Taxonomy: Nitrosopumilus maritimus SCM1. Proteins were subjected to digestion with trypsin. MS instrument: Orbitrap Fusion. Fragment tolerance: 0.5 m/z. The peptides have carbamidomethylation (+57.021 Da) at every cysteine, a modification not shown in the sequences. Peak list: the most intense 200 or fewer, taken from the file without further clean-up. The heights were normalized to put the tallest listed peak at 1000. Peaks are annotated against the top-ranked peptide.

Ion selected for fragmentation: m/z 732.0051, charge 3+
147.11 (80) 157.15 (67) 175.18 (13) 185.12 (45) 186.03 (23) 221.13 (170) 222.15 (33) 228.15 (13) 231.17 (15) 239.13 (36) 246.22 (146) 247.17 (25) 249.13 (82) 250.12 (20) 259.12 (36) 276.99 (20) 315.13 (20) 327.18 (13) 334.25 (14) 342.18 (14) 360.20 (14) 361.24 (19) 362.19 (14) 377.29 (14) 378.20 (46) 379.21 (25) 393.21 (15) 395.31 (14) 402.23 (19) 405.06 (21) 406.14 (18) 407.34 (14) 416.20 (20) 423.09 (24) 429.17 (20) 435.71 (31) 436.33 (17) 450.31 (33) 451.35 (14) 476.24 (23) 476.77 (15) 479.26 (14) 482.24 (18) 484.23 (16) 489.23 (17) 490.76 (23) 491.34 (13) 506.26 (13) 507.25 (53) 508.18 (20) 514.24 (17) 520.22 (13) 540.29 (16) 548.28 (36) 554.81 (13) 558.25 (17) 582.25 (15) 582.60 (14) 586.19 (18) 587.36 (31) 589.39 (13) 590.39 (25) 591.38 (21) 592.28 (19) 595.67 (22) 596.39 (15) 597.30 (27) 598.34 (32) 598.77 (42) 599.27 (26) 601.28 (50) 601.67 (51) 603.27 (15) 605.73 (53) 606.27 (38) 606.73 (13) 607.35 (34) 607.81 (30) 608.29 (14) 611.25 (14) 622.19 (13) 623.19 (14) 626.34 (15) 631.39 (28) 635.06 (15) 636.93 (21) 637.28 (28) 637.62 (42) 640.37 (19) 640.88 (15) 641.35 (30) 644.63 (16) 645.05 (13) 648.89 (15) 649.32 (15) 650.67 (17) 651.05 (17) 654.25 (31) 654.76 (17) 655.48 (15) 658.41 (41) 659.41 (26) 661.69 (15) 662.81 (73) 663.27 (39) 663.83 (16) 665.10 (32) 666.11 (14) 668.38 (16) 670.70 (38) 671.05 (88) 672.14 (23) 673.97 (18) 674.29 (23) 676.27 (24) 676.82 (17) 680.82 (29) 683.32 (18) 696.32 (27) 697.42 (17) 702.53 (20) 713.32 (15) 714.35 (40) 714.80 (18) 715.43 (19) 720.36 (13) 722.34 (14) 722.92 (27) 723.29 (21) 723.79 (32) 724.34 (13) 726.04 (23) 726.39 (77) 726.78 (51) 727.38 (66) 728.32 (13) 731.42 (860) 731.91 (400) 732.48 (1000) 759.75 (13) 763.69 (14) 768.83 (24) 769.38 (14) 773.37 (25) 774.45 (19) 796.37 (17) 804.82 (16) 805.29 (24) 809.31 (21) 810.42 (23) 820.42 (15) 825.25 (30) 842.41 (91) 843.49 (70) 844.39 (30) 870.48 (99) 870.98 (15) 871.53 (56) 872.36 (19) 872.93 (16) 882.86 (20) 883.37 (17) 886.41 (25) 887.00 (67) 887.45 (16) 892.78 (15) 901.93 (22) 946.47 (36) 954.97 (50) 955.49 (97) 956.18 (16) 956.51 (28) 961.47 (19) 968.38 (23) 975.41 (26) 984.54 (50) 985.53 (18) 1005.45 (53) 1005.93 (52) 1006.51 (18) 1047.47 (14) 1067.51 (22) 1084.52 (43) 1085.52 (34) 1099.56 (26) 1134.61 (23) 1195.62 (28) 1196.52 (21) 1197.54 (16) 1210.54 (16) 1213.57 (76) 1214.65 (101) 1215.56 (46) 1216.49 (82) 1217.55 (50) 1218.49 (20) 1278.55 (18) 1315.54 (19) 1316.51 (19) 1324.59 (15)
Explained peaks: y1 at 147.11; y2 at 246.22; y3 at 393.21; y4 at 450.31; y5 at 587.36; y6 at 658.41; y7 at 773.37; y8 at 870.48; y9 at 984.54; y10 at 1099.56; y11 at 1214.65; y11(2+) at 607.81; y15(2+) at 886.41; y16(2+) at 954.97; y17(2+) at 1005.45; y17(3+) at 671.05; b2 at 185.12; b6 at 714.35; b9(2+) at 548.28; b10 at 1210.54; b10(2+) at 605.73; b11 at 1324.59; b11(2+) at 662.81; b13(2+) at 768.83; b15(2+) at 872.93; b16(3+) at 601.67; y2-H2O at 228.15; y6-H2O at 640.37; b13-H2O(2+) at 759.75; a2 at 157.15; precursor-H2O(3+) at 726.39; y9 13C at 985.53; y11 13C at 1215.56
ID: ALTHYQEHDDNPDAHGFVK
Assignment confidence: high
Close rivals: none
Modifications: none
Calculated monoisotopic mass: 2192.9875 Da
Error: +2.7 ppm
Protein: Multifunctional fusion protein (rpo1C, A9A460)
Protein positions: 762-780
Protein's organism: Nitrosopumilus maritimus